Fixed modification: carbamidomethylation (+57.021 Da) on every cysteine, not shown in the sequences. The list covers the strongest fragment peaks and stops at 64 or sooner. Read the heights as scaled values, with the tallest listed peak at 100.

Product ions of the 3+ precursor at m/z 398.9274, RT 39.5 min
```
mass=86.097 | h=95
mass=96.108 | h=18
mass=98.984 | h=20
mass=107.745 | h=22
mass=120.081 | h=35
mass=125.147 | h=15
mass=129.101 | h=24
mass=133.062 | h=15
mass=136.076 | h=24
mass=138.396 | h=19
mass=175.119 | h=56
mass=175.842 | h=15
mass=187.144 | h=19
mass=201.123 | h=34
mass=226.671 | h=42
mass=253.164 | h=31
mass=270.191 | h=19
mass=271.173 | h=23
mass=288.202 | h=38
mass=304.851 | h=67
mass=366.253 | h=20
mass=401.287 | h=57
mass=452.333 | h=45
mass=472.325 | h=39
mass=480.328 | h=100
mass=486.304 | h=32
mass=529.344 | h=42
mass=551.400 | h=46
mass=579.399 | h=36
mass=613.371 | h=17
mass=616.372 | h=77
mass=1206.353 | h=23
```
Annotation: Imm-L/I = 86.097, y1 = 175.119, b2-NH3 = 253.164, b2 = 270.191, y2-NH3 = 271.173, y2 = 288.202, y3 = 401.287, a4 = 452.333, y4 = 472.325, b4 = 480.328, y5 = 529.344, a5 = 551.400, b5 = 579.399, y6 = 616.372
Rank 1: IRPLVSGAILR
Match confidence: 99%
Modifications: none
Chemical formula: C54H99N17O13
Precursor mass error: -0.4 ppm
Bond coverage: 8 of 10
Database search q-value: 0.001
Protein's organism: Aspergillus brasiliensis
Precursor neutral mass: 1193.760 Da
Order taken from the database: I1-R2, P3-L4

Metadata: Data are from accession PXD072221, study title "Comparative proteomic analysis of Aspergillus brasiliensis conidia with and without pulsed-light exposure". The sample comes from Aspergillus brasiliensis CBS 101740. Sample conditions: strain: CBS 101740; material: conidia; treatment: untreated control; dose: 0 J/cm2. Proteins were proteolysed with trypsin. The experiment used Q Exactive HF as its mass spectrometer.